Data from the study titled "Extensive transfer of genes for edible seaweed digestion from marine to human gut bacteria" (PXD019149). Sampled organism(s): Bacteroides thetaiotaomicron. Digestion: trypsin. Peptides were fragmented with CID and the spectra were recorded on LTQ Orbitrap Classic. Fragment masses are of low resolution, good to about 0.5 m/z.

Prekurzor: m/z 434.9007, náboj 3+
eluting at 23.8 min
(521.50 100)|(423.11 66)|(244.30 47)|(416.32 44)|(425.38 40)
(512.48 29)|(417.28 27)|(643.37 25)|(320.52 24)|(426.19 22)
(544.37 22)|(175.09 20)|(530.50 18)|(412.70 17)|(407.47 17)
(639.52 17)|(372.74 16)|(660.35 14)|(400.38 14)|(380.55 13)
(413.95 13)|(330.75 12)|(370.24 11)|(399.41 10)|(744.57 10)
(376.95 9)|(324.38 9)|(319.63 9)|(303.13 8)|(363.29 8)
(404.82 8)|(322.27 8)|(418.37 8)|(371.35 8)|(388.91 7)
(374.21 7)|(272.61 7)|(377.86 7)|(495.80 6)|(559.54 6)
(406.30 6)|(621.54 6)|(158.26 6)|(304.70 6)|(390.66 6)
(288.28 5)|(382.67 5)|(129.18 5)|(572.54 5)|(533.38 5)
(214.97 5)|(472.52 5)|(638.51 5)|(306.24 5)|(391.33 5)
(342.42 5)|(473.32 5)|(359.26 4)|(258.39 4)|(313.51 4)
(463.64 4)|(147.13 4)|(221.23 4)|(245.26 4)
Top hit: KENTAVTSIDPK (99%)
Elemental formula: C55H95N15O21 | Calculated mass: 1301.6827 Da | Intensity explained: 34% | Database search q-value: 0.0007 | Order taken from the database: K1-E2, N3-A5, S8-I9
Fragment matches: 521.50: b10-H2O²⁺, 244.30: y2, 643.37: b6, 544.37: b5, 530.50: b10²⁺, 372.74: b7²⁺, 660.35: y6, 380.55: y7²⁺, 330.75: y6²⁺, 744.57: b7, 559.54: y5, 359.26: y3, 258.39: b2, 147.13: y1